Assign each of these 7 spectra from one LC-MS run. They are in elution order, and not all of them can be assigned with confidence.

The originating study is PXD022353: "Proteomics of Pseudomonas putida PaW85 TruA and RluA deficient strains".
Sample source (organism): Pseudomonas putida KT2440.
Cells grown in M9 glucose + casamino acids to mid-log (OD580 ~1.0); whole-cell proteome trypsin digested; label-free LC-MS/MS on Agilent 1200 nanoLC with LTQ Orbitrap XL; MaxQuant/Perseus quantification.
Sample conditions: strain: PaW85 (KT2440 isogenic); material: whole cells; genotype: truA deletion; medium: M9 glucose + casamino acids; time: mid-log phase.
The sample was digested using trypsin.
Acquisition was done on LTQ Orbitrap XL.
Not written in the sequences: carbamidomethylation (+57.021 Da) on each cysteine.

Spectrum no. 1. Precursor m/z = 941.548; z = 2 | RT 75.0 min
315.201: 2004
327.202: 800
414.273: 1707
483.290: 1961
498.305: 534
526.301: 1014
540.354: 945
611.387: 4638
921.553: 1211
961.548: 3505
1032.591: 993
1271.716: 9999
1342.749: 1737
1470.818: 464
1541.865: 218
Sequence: LKVAGAAPAAAPAPAAAPAPAK (fairly high)
Peak annotations:
| m/z | ion |
|---|---|
| 315.201 | y3 |
| 483.290 | y5 |
| 540.354 | b6 |
| 611.387 | b7 |
| 921.553 | b11 |
| 961.548 | y11 |
| 1032.591 | y12 |
| 1271.716 | y15 |
| 1342.749 | y16 |
| 1470.818 | y18 |
| 1541.865 | y19 |

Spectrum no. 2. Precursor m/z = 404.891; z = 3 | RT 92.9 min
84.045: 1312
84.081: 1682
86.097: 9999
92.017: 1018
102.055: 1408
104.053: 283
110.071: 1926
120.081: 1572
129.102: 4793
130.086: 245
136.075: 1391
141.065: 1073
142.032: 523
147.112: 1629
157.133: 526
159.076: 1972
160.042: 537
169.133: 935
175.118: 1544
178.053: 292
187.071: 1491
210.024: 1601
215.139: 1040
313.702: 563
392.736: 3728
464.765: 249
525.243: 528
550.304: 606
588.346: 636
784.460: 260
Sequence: GEELPVDLKGR (fairly high)
Peak annotations:
| m/z | ion |
|---|---|
| 84.045 | immonium E-H2O |
| 84.081 | immonium K-NH3 |
| 86.097 | immonium L/I |
| 102.055 | immonium E |
| 159.076 | a2 |
| 175.118 | y1 |
| 187.071 | b2 |
| 392.736 | y7^2 |
| 588.346 | y5 |
| 784.460 | y7 |

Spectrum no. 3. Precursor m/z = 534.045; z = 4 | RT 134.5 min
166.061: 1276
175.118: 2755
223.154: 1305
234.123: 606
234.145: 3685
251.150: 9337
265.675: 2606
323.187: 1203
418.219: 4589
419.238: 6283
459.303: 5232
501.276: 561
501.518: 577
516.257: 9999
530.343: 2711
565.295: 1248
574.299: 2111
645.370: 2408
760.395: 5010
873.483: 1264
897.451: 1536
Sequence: LHTWARPDAVLLDDAGKVR (fairly high)
Peak annotations:
| m/z | ion |
|---|---|
| 175.118 | y1 |
| 223.154 | a2 |
| 251.150 | b2 |
| 265.675 | y5^2 |
| 323.187 | y6^2 |
| 459.303 | y4 |
| 516.257 | b9-NH3^2 |
| 530.343 | y5 |
| 565.295 | b10-H2O^2 |
| 574.299 | b10^2 |
| 645.370 | y6 |
| 760.395 | y7 |
| 873.483 | y8 |

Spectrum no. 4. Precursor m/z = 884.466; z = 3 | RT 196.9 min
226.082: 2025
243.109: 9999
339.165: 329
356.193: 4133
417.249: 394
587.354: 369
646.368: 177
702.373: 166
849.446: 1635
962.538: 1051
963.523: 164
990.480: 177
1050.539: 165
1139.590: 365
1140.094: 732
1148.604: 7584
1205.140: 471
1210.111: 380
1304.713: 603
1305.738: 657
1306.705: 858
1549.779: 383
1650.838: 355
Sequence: NQIPVIAQHTGADSASVIFDAVQAAK (fairly high)
Peak annotations:
| m/z | ion |
|---|---|
| 226.082 | b2-NH3 |
| 243.109 | b2 |
| 339.165 | b3-NH3 |
| 356.193 | b3 |
| 417.249 | y4 |
| 587.354 | y6 |
| 646.368 | int PVIAQH |
| 702.373 | y7 |
| 849.446 | y8 |
| 962.538 | y9 |
| 1050.539 | y21^2 |
| 1139.590 | y23-H2O^2 |
| 1140.094 | y23-NH3^2 |
| 1148.604 | y23^2 |
| 1205.140 | y24^2 |
| 1306.705 | y13 |
| 1549.779 | y16 |
| 1650.838 | y17 |

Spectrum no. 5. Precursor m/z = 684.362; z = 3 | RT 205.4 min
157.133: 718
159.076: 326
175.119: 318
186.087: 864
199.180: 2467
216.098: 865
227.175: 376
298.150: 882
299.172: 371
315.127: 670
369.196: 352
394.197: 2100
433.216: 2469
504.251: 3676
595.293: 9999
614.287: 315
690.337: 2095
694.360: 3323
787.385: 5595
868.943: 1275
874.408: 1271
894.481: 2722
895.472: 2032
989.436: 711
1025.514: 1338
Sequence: ASGQAQGILSLMSIVPEHGR (fairly high)
Peak annotations:
| m/z | ion |
|---|---|
| 159.076 | b2 |
| 175.119 | y1 |
| 186.087 | int GQ |
| 199.180 | int IL-CO |
| 216.098 | b3 |
| 227.175 | int IL |
| 298.150 | y5^2 |
| 299.172 | int QGI |
| 369.196 | y3 |
| 504.251 | y9-H2O^2 |
| 595.293 | y5 |
| 694.360 | y6 |
| 894.481 | y8 |
| 895.472 | b10-H2O |
| 1025.514 | y9 |
Likely interfering peptide: ADQWLLYATDSPWAGNSR/3 at m/z 684.33, with b3 315.127, y4 433.216, y7 787.385, y8 874.408, y9 989.436

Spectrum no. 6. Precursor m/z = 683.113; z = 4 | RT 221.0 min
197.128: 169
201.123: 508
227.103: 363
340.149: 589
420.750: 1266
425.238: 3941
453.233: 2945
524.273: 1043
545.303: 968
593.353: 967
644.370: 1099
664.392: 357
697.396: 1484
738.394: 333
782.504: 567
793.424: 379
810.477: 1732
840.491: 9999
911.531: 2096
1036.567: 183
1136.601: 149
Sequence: LRDALGALPELQNAMTELEAPHLAR (fairly high)
Peak annotations:
| m/z | ion |
|---|---|
| 593.353 | y5 |
| 664.392 | y6 |
| 697.396 | b7 |
| 793.424 | y7 |
| 810.477 | b8 |
| 1036.567 | b10 |
| 1136.601 | y10 |

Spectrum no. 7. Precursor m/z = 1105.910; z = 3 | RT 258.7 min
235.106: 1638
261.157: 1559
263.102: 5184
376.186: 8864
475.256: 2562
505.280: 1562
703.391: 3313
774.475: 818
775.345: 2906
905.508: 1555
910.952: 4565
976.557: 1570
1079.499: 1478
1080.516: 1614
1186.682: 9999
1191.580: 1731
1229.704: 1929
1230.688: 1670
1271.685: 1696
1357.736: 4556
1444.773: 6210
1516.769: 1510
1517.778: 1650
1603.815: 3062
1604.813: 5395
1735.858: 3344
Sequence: EIMGCIAPLGPVYQAGTLSGNPLAMAAGLTTLK (low)
Peak annotations:
| m/z | ion |
|---|---|
| 774.475 | y8 |
| 775.345 | b7 |
| 905.508 | y9 |
| 976.557 | y10 |
| 1186.682 | y12 |
| 1357.736 | y14 |
| 1444.773 | y15 |